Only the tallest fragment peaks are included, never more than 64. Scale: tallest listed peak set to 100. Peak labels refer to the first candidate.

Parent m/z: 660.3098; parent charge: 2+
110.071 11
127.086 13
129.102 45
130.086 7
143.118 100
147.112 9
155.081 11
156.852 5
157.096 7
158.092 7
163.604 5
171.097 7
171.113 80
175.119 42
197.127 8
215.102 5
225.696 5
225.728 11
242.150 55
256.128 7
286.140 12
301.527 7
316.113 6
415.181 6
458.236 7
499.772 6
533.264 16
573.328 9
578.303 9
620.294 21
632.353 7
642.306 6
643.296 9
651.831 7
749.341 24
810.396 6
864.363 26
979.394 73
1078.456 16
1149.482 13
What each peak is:
y1 175.12
y5 533.26
y6 620.29
y7 749.34
y8 864.36
y9 979.39
y10 1078.46
y11 1149.48
b2 171.11
b3 242.15
y1-NH3 158.09
y4-H2O 458.24
a2 143.12
internal VD 215.10
internal AVD 286.14
Proposed sequence: GIAVDDESGTAER
Certainty: 99%
Mods: none | Chemical formula: C52H86N16O24 | Theoretical neutral mass: 1318.6001 Da | Matched intensity: 69% | Bonds covered: 8 of 12 | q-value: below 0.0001 | Observed mass: 1318.605 Da

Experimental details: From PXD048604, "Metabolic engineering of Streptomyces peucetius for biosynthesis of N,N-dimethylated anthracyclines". The sample analysed here came from Streptomyces peucetius subsp. caesius. The proteins were cleaved with trypsin. How were the spectra acquired? On Q Exactive HF, using HCD.